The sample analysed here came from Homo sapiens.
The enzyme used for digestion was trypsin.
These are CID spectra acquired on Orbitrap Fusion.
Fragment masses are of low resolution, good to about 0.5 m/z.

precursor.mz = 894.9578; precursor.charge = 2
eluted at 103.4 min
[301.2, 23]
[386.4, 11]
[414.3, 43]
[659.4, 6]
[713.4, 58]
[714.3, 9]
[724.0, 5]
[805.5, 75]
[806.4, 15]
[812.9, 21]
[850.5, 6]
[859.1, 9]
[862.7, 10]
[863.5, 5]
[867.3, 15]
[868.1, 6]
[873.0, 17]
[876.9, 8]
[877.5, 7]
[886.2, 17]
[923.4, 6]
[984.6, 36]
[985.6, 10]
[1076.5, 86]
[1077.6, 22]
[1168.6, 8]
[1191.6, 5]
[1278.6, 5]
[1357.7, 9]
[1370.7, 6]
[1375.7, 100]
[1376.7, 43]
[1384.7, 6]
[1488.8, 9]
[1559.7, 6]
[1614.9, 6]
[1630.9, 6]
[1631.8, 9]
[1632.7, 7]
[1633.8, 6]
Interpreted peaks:
m/z 805.5: y8
m/z 1076.5: y11
m/z 1191.6: y12
m/z 1278.6: y13
m/z 1375.7: y14
m/z 1488.8: y15
m/z 301.2: b1
m/z 414.3: b2
m/z 713.4: b5
m/z 984.6: b8
m/z 1168.6: b10
m/z 1614.9: b15
m/z 1357.7: y14-H2O
m/z 386.4: a2
m/z 886.2: precursor-H2O++
m/z 714.3: b5 13C
m/z 806.4: y8 13C
m/z 985.6: b8 13C
m/z 1077.6: y11 13C
m/z 1376.7: y14 13C
Hits:
1. [+229.1629]-AIPSDGVDLAASC[+57.0215]GAR, 0.99
Modified residues: a TMT 6/10/11-plex tag on the N-terminus and carbamidomethylation on C13; Theoretical neutral mass: 1787.9039 Da; Error: -1.6 ppm; Intensity explained: 78%; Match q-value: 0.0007; From protein: Signal-induced proliferation-associated 1-like protein 3 (SIPA1L3, O60292); Precursor neutral mass: 1787.901 Da; Residues whose order the peaks leave open: G6-D8, L9-A10, A11-A15